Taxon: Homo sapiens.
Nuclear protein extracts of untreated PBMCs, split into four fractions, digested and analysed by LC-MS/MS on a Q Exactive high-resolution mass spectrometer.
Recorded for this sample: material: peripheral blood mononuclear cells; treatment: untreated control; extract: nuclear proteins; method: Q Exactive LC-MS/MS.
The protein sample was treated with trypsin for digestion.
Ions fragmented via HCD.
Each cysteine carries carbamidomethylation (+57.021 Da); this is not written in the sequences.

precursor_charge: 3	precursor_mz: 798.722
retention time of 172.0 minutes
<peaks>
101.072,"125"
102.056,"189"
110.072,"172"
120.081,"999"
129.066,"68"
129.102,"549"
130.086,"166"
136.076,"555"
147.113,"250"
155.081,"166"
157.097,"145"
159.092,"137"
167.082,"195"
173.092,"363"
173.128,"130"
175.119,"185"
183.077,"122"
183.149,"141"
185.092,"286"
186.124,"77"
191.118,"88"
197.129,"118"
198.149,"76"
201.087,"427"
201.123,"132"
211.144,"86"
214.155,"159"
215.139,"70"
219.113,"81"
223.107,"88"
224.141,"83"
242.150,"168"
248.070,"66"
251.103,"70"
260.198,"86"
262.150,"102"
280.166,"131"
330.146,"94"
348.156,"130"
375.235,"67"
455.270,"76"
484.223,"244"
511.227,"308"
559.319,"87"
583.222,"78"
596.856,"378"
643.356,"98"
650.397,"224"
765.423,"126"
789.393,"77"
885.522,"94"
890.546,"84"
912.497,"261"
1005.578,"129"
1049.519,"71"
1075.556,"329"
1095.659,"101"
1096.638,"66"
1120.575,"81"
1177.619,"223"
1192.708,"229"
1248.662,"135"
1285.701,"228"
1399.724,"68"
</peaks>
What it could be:
  AEPSISYSCNPLYFDFKLSR | firm, 99%
Modified residues: only the fixed ones; Formula: C109H160N26O33S; Intensity explained: 39%; Species: Homo sapiens
Labelled peaks:
* 102.06 = Imm-E
* 120.08 = Imm-F
* 136.08 = Imm-Y
* 173.09 = a2
* 175.12 = y1
* 183.08 = b2-H2O
* 201.09 = b2
* 262.15 = y2
* 375.24 = y3
* 643.36 = y10^2
* 650.40 = y5
* 765.42 = y6
* 912.50 = y7
* 1075.56 = y8
* 1285.70 = y10
* 1399.72 = y11